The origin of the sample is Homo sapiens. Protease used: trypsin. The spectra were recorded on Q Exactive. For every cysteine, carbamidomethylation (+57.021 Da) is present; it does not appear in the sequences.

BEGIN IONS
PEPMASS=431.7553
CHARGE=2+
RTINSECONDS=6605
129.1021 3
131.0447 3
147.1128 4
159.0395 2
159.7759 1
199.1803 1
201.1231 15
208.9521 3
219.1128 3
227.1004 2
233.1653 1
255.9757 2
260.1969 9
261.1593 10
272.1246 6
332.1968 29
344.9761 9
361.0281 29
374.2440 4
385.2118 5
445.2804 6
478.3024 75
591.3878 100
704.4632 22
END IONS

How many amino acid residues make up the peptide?
7 residues in total.

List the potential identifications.
(carb)-DIIFAIK [0.85]

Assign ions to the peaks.
129.10 -> y1-H2O+; 131.04 -> a1+; 147.11 -> y1+; 159.04 -> b1+; 219.11 -> internal-FA; 233.17 -> internal-IF-CO; 260.20 -> y2+; 261.16 -> internal-IF; 272.12 -> b2+; 332.20 -> internal-IFA; 374.24 -> internal-IIF; 385.21 -> b3+; 445.28 -> internal-IIFA; 478.30 -> y4+; 591.39 -> y5+; 704.46 -> y6+